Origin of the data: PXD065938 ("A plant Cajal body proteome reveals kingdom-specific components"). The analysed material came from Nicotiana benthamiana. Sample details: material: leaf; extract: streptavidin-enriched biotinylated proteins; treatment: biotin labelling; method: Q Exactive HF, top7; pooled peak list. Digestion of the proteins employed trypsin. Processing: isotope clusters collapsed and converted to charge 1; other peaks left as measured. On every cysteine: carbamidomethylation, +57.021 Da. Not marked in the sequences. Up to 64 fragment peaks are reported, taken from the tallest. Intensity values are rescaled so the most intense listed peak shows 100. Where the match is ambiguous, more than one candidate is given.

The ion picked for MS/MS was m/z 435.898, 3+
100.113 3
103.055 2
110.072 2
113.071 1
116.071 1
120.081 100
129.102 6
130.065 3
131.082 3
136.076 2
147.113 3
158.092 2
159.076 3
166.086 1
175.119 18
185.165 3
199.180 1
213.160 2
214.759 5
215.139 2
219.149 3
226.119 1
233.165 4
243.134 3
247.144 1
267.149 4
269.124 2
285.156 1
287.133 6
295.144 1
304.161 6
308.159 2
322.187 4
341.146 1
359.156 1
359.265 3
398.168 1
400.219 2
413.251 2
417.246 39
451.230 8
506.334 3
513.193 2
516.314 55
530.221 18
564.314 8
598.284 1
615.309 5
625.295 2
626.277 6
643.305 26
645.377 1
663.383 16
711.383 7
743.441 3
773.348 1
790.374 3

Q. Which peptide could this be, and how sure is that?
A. DDKGNIFVLER
Estimated confidence: near certain, 99%

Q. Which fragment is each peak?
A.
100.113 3 ?
103.055 2 ?
110.072 2 ?
113.071 1 ?
116.071 1 ?
120.081 100 Imm-F
129.102 6 ?
130.065 3 ?
131.082 3 ?
136.076 2 ?
147.113 3 ?
158.092 2 y1-NH3
159.076 3 ?
166.086 1 ?
175.119 18 y1
185.165 3 VL-CO internal
199.180 1 ?
213.160 2 VL internal
214.759 5 ?
215.139 2 LE-CO internal
219.149 3 FV-CO internal
226.119 1 ?
233.165 4 ?
243.134 3 LE internal
247.144 1 FV internal
267.149 4 ?
269.124 2 ?
285.156 1 GNI internal
287.133 6 y2-NH3
295.144 1 ?
304.161 6 y2
308.159 2 ?
322.187 4 ?
341.146 1 b3-H2O
359.156 1 b3
359.265 3 ?
398.168 1 b4-H2O
400.219 2 y3-NH3
413.251 2 KGNI internal
417.246 39 y3
451.230 8 ?
506.334 3 ?
513.193 2 b5-NH3
516.314 55 y4
530.221 18 b5
564.314 8 ?
598.284 1 ?
615.309 5 a6
625.295 2 b6-H2O
626.277 6 b6-NH3
643.305 26 b6
645.377 1 y5-H2O
663.383 16 y5
711.383 7 ?
743.441 3 ?
773.348 1 b7-NH3
790.374 3 b7

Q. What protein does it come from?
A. Probable plastid-lipid-associated protein 7, chloroplastic isoform X1 (LOC104242451, A0A1U7XUX4, Nicotiana sylvestris), residues 255 to 265 (shared; other genes: 2).

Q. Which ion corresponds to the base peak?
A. At m/z 120.081: Imm-F, corresponding to the immonium ion of phenylalanine.

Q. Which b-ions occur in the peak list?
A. b3, b5, b6 and b7.

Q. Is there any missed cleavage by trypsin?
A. 1; cleavage was missed after K3.